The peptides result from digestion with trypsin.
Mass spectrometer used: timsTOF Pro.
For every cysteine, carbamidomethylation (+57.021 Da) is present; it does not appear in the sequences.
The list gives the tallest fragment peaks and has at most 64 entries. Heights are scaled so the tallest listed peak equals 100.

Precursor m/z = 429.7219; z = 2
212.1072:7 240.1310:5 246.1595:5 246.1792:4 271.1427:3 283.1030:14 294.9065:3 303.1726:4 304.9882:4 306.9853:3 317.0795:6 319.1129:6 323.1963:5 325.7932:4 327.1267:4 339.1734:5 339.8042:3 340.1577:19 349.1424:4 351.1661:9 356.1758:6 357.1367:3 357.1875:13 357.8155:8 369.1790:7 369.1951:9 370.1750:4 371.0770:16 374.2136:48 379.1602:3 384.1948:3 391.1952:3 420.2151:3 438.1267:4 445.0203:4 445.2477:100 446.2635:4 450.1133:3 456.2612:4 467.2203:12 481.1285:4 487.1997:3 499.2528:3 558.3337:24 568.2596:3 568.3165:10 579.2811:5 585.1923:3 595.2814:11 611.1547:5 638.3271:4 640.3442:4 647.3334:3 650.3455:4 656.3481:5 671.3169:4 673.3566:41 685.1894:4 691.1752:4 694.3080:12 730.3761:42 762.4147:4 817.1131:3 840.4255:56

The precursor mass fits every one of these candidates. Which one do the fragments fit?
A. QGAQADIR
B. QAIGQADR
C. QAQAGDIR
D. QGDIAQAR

D = QGDIAQAR. The number of matched b and y ions is 2 for A, 1 for B, 1 for C and 6 for D.

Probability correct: 99%
Explained peaks: [(246.16, "y2"), (374.21, "y3"), (445.25, "y4"), (558.33, "y5"), (673.36, "y6"), (730.38, "y7"), (357.19, "y3-NH3"), (283.10, "b3-H2O"), (467.22, "b5-H2O"), (595.28, "b6-H2O")]